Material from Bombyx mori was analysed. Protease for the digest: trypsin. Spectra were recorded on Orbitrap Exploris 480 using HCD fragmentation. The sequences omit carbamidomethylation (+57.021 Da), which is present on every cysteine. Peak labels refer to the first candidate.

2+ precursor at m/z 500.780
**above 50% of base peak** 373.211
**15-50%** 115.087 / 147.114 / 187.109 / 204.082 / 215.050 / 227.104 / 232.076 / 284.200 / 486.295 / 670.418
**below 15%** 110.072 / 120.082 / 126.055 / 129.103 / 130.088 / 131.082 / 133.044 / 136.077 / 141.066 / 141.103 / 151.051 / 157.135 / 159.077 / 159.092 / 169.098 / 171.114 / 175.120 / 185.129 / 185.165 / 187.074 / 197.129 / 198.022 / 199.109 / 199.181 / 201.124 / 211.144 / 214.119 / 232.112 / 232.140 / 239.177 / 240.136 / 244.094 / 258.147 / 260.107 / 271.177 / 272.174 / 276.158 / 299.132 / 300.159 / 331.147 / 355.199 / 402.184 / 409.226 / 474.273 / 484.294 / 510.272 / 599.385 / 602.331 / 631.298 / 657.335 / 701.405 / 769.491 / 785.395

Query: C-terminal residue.
That is lysine (K).

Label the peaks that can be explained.
- 129.10: y1-H2O
- 130.09: y1-NH3
- 133.04: immonium C(cam)
- 147.11: y1
- 157.14: internal AI-CO
- 171.11: internal VA
- 185.13: internal AI
- 199.11: internal PE-CO
- 204.08: a2
- 211.14: internal LP
- 227.10: internal PE
- 232.08: b2
- 232.11: internal CV-CO
- 258.15: y2-H2O
- 260.11: internal CV
- 276.16: y2
- 284.20: internal VAI
- 331.15: b3
- 355.20: y3-H2O
- 373.21: y3
- 402.18: b4
- 486.30: y4
- 599.39: y5
- 670.42: y6
- 769.49: y7

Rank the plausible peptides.
1) ACVAILPEK	99%

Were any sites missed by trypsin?
No, none.

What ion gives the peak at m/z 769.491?
m/z 769.491 is labelled y7, which refers to the last 7 residues (VAILPEK), charge 1+.

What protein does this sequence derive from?
T-complex protein 1 subunit theta (791084, A1YM11), residues 186 to 194.